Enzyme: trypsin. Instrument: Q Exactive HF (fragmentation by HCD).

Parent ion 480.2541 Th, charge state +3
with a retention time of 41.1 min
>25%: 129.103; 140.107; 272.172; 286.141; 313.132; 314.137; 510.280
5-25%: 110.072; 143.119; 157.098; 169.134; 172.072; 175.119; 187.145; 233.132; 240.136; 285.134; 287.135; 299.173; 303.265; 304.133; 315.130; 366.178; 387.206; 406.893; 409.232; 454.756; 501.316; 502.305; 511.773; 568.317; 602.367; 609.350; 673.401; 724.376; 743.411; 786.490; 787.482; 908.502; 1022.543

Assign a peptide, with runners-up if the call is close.
GVM(+15.99)INK(+56.03)DVTHPR (0.90)

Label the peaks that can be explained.
immonium H = 110.072, a(2) = 129.103, b(2) = 157.098, y(1) = 175.119, b(3)-CH4SO = 240.136, y(2) = 272.172, internal-NK(+56.03) = 299.173, b(3) = 304.133, y(3) = 409.232, y(7)++ = 454.756, y(4) = 510.280, y(8)++ = 511.773, y(9)++ = 568.317, y(5) = 609.350, y(6) = 724.376, y(7) = 908.502, y(8) = 1022.543